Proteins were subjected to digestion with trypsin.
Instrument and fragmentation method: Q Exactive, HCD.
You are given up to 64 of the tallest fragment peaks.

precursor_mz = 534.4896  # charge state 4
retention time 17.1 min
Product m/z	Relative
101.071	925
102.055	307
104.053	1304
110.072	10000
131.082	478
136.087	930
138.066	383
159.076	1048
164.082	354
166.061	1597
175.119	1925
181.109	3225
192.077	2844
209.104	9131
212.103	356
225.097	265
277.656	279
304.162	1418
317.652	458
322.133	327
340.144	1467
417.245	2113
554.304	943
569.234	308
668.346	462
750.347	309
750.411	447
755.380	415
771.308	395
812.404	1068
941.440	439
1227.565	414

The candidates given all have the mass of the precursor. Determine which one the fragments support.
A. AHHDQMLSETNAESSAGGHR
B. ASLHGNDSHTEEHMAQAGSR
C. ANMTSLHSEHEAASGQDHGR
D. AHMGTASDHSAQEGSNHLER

It's D: AHMGTASDHSAQEGSNHLER. The b and y ions that match come to 2 for A, 2 for B, 1 for C and 13 for D.

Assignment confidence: 99%
Fragment matches: 101.071 -> immonium Q, 102.055 -> immonium E, 104.053 -> immonium M, 110.072 -> immonium H, 131.082 -> int. GT-CO, 159.076 -> int. GT, 175.119 -> y1, 181.109 -> a2, 209.104 -> b2, 225.097 -> int. HS, 277.656 -> y4^2+, 304.162 -> y2, 322.133 -> b3-H2O, 340.144 -> b3, 417.245 -> y3, 554.304 -> y4, 668.346 -> y5, 755.380 -> y6, 771.308 -> b8, 812.404 -> y7, 941.440 -> y8, 1227.565 -> y11